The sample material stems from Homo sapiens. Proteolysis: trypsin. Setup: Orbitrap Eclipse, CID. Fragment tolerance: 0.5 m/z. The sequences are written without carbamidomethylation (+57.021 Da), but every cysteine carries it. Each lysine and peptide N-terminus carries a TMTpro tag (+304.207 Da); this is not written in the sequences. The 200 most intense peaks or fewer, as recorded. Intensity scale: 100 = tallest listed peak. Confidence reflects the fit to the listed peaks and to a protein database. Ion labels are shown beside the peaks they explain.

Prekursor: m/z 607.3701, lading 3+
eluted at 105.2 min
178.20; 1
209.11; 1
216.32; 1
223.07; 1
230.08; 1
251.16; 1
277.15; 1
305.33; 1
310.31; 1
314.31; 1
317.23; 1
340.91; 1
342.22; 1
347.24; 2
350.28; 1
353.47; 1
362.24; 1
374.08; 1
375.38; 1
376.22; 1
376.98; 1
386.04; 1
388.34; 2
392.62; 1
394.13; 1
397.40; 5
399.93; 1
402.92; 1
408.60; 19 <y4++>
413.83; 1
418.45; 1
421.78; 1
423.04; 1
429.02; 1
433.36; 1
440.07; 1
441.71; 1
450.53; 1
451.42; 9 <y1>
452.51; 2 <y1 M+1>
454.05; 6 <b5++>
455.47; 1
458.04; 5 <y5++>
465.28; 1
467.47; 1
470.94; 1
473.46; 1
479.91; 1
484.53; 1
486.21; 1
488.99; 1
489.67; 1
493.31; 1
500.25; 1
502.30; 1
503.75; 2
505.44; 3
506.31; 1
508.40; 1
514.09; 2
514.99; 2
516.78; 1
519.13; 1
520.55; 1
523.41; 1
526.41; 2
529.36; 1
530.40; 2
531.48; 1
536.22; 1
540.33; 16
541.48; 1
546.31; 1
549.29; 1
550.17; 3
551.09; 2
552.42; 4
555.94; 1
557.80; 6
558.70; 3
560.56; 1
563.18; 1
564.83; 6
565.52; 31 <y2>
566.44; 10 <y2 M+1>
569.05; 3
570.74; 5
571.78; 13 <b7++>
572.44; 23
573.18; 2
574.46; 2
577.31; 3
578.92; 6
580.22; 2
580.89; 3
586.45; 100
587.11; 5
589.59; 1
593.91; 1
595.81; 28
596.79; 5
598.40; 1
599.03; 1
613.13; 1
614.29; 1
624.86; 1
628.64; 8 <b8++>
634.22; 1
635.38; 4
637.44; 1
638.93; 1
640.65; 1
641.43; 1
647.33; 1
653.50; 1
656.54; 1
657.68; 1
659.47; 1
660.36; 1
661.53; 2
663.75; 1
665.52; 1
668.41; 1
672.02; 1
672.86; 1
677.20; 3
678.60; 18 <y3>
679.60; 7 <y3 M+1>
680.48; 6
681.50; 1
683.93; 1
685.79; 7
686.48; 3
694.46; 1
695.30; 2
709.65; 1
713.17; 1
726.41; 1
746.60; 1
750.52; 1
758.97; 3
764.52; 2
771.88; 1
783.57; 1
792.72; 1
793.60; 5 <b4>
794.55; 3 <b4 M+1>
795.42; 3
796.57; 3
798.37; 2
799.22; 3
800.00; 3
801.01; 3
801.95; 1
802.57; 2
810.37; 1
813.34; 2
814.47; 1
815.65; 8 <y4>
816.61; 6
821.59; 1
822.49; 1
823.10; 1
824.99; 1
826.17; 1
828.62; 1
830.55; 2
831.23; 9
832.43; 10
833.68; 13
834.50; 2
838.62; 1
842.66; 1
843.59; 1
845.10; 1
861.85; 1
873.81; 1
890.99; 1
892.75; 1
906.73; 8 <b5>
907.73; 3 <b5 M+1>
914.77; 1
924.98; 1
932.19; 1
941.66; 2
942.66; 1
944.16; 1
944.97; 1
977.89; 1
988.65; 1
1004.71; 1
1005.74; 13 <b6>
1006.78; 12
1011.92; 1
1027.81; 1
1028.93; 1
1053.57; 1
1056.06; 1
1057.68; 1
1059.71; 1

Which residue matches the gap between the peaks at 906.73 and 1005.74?
They sit 99.01 apart, and that matches valine (V) (residue mass 99.07).

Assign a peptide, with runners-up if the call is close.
{"VM[Oxidation]ELLVHLNK": "confident, 99%"}

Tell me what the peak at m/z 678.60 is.
m/z 678.60, ion y3, the last 3 residues (LNK), charge 1+.

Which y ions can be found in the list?
y1, y2, y3, y4 and y5.

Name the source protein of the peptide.
Proteasome adapter and scaffold protein ECM29 (ECPAS, Q5VYK3), residues 58 to 67.

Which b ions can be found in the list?
b4, b5, b6, b7 and b8.